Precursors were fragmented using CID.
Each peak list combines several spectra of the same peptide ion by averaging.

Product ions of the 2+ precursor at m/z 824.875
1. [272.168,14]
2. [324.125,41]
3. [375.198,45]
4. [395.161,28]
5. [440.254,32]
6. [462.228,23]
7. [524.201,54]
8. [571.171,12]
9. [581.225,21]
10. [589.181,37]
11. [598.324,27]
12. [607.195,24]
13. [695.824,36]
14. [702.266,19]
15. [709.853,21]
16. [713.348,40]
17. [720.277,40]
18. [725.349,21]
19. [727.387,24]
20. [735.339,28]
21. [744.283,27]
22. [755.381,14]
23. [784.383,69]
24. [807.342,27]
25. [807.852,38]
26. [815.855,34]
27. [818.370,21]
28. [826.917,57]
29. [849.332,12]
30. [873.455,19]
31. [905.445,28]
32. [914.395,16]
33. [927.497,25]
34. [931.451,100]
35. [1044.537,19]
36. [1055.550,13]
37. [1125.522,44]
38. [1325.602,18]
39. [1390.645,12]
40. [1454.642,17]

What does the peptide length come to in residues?
It contains 15 residues.

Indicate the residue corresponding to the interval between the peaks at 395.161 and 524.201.
Subtraction gives 129.040, which matches the residue mass of glutamate (E) (129.043).

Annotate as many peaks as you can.
mz,ion
375.198,y3 +PMK
462.228,y4 +S
735.339,y6 +SW
905.445,y8 +GL
1125.522,y10 +GY
1325.602,y12 +AE
1454.642,y13 +E
324.125,b3 +GHE
395.161,b4 +A
524.201,b5 +E
581.225,b6 +G
744.283,b7 +Y
914.395,b9 +GL
815.855,precursor-18(2+)

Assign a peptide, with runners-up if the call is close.
GHEAEGYGLSWSPMK
Est. probability: 99%

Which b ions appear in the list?
b3, b4, b5, b6, b7 and b9.